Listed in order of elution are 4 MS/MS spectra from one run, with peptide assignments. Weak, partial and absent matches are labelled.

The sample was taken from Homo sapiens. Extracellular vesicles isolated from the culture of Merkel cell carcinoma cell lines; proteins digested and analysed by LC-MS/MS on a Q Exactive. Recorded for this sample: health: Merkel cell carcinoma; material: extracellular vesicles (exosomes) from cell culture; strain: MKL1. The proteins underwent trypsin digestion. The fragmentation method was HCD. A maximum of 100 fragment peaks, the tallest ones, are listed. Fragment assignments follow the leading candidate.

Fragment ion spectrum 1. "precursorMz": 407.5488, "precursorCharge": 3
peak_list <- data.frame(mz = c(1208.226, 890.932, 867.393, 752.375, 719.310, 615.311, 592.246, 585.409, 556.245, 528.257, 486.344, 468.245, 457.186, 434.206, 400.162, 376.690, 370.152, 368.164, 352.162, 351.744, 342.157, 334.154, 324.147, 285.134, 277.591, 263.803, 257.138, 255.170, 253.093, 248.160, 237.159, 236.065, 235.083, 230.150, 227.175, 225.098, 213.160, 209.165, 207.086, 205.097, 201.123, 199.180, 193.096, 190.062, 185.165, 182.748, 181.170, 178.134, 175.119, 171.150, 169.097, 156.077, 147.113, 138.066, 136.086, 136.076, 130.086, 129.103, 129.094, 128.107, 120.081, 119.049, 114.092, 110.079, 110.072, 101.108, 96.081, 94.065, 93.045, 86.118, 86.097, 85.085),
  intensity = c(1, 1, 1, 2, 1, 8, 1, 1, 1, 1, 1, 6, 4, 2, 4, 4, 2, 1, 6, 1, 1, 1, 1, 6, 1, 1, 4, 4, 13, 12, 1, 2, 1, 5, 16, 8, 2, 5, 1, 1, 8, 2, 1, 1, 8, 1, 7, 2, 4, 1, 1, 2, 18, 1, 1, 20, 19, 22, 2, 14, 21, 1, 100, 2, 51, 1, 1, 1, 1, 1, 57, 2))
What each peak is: 114.092 is a1, 86.097 is immonium L/I, 110.072 is immonium H, 129.103 is y1-H2O, 120.081 is immonium F, 136.076 is immonium Y, 130.086 is y1-NH3, 147.113 is y1, 227.175 is a2, 253.093 is internal DH, 248.160 is y2, 185.165 is internal LV-CO, 225.098 is internal DH-CO, 615.311 is y5, 468.245 is y4, 352.162 is internal VDH, 285.134 is internal HF, 230.150 is y2-H2O, 255.170 is b2, 400.162 is internal DHF, 376.690 is y6^2+, 457.186 is internal DHFG, 257.138 is internal HF-CO, 434.206 is y7^2+, 213.160 is internal LV, 752.375 is y6, 342.157 is internal HFG, 867.393 is y7, 205.097 is internal FG, 101.108 is immonium K, 237.159 is b2-H2O
Rank 1: [Acetyl]-VLVDHFGYTK, almost certain, 99%
Calculated mass: 1219.6237 Da
Protein match: Apolipoprotein B-100 (APOB, P04114)
Position in protein: 733-742
Species: Homo sapiens
Stretches of unproven order: V1-L2, G7-Y8

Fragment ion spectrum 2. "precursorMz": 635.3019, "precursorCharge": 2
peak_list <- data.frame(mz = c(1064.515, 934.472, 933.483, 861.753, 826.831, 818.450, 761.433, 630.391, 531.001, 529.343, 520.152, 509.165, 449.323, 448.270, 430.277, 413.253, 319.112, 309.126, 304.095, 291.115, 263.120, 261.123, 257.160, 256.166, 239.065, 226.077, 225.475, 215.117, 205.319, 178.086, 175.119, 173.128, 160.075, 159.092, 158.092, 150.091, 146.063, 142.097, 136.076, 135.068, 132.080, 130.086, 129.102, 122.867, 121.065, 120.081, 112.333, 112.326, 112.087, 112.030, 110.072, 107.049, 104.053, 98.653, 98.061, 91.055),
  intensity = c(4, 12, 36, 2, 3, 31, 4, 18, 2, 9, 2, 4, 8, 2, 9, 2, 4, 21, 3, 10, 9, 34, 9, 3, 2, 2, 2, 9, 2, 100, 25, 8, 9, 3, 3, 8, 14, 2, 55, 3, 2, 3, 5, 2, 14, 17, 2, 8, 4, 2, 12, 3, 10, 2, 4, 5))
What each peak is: 178.086 is a1, 136.076 is immonium Y, 933.483 is y9, 818.450 is y8, 175.119 is y1, 309.126 is a2, 630.391 is y6, 104.053 is immonium M, 257.160 is y2-NH3, 430.277 is y4, 529.343 is y5, 1064.515 is y10, 509.165 is b4, 319.112 is b2-H2O, 761.433 is y7, 112.087 is immonium R-NH3, 158.092 is y1-NH3, 256.166 is internal VGV, 304.095 is internal MDG, 413.253 is y4-NH3
Rank 1: [Acetyl]-YMDGMTVGVVR, almost certain, 99%
Calculated mass: 1268.5893 Da
Protein match: Fibulin-1 (FBLN1, P23142)
Position in protein: 651-661
Species: Homo sapiens
Stretches of unproven order: G8-V10

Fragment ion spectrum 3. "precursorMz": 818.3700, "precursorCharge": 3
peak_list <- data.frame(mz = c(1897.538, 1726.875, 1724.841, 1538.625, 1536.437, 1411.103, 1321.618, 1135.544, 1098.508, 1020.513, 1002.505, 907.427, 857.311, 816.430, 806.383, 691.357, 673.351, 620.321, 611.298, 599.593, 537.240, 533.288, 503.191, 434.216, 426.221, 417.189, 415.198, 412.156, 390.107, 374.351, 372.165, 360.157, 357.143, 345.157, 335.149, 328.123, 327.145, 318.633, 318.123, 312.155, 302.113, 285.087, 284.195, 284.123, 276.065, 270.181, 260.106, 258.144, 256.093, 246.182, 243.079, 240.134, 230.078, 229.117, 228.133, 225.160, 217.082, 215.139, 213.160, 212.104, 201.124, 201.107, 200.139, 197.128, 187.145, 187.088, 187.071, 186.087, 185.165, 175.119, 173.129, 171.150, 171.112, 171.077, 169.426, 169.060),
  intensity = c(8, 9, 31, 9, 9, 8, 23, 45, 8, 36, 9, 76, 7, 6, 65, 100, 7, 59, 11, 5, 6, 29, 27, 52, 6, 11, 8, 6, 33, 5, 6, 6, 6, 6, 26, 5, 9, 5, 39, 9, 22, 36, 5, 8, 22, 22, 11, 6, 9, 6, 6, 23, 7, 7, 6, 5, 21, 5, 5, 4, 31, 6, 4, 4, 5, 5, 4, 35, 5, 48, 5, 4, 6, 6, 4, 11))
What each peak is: 691.357 is y6, 907.427 is y8, 806.383 is y7, 620.321 is y5, 434.216 is y3, 175.119 is y1, 1135.544 is y10, 318.123 is y2-NH3, 1020.513 is y9, 186.087 is b2, 201.124 is internal TV, 533.288 is y4, 335.149 is y2, 1321.618 is y11, 240.134 is internal GTV-H2O, 276.065 is internal C[Carbamidomethyl]D, 302.113 is internal WD, 217.082 is internal TD, 260.106 is internal VC[Carbamidomethyl], 169.060 is b2-NH3, 417.189 is y3-NH3, 611.298 is b6-H2O, 327.145 is internal WGT-H2O, 1002.505 is y9-H2O, 415.198 is internal N[Deamidated]LW, 673.351 is y6-H2O, 229.117 is internal N[Deamidated]L, 258.144 is internal GTV, 345.157 is internal WGT, 412.156 is b4-NH3, 372.165 is b3, 187.145 is internal LT-CO, 215.139 is internal LT, 173.129 is internal TV-CO, 187.071 is internal DA, 197.128 is internal LT-H2O
Rank 1: GQWGTVC[Carbamidomethyl]DN[Deamidated]LWDLTDASVVC[Carbamidomethyl]R, about even, 50%; or GQWGTVC[Carbamidomethyl]DNLWDLTDASVVC[Carbamidomethyl]R at M+1, about even, 45%
Protein match: Galectin-3-binding protein (LGALS3BP, Q08380)
Position in protein: 43-63
Species: Homo sapiens

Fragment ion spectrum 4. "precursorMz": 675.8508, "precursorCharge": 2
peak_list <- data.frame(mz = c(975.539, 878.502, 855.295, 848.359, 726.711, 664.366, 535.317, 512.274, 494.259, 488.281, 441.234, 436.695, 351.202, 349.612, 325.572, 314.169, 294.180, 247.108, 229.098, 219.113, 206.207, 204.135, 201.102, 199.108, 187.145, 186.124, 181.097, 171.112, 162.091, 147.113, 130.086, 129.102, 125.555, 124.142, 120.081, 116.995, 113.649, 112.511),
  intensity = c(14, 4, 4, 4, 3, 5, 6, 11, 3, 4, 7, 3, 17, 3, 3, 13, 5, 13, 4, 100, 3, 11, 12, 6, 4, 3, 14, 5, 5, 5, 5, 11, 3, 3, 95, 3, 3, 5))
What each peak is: 219.113 is a2, 120.081 is immonium F, 351.202 is y3, 181.097 is internal PT-H2O, 247.108 is b2, 314.169 is internal LEA, 204.135 is y2, 512.274 is internal PTLEA, 129.102 is y1-H2O, 441.234 is internal EPTL, 199.108 is internal PT, 130.086 is y1-NH3, 147.113 is y1, 664.366 is y6, 171.112 is internal PT-CO, 488.281 is y9^2+, 878.502 is y8, 229.098 is b2-H2O, 186.124 is y2-H2O
Rank 1: [Acetyl]-GFEPTLEALFGK, almost certain, 99%
Calculated mass: 1349.6867 Da
Protein match: Apolipoprotein B-100 (APOB, P04114)
Position in protein: 696-707
Species: Homo sapiens
Stretches of unproven order: G1-F2, T5-L6, E7-L9